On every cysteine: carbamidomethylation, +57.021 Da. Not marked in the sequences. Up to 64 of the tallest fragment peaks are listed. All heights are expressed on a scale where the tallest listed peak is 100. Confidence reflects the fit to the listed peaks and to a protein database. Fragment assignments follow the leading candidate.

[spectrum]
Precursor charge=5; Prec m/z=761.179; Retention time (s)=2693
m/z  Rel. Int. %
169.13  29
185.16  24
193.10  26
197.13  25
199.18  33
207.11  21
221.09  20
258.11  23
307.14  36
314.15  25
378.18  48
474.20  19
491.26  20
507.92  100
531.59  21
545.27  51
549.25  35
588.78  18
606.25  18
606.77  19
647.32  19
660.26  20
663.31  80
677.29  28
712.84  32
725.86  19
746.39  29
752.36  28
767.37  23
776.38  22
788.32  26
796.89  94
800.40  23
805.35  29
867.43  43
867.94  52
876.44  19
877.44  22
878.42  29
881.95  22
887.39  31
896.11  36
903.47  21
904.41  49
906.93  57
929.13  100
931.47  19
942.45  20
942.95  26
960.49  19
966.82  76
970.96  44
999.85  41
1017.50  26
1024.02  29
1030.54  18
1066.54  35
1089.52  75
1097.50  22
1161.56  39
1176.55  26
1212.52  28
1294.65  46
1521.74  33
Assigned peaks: y2 at 307.14, y3 at 378.18, y4 at 491.26, y7 at 800.40, y9 at 1097.50, y9(2+) at 549.25, y10 at 1212.52, y10(2+) at 606.77, y11(2+) at 663.31, y12(2+) at 712.84, y13 at 1521.74, y13(3+) at 507.92, y14(2+) at 796.89, y14(3+) at 531.59, y15(2+) at 878.42, y16(2+) at 906.93, y17(2+) at 942.45, y18(2+) at 970.96, y22(2+) at 1161.56, y25(3+) at 896.11, y26(3+) at 929.13, y27(3+) at 966.82, y28(3+) at 999.85, b3 at 258.11, b6 at 606.25, b7 at 677.29, b8 at 805.35, b9 at 904.41, b10 at 1017.50, b17(2+) at 881.95, b18(2+) at 931.47, b21(2+) at 1024.02, y13-H2O(2+) at 752.36, b5-H2O at 474.20, b7-NH3 at 660.26, b8-NH3 at 788.32, b9-NH3 at 887.39, int. PV-CO at 169.13, int. GY-CO at 193.10, int. PV at 197.13, int. GY at 221.09, int. NAQ at 314.15, y17(2+) isotope at 942.95
Candidates:
#1 GAESFNAQVIVLNHPGQVGAGYAPVLDCHTAHIACK - almost certain, 99%
Mods: only the fixed ones | Explained intensity: 71% | Bonds covered: 23 of 35 | Order taken from the database: G1-E3, S4-N6, L12-H14, P15-Q17, C28-H29, T30-H32, C35-K36

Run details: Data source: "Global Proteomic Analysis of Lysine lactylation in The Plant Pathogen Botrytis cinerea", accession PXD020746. Sample conditions: organism: Botrytis cinerea; strain: B05.10; material: mycelium; genotype: wild type; medium: YEPD; extract: anti-lactyllysine enriched tryptic peptides. Cleaved with trypsin. Tandem mass spectra were obtained on Q Exactive HF by means of HCD fragmentation.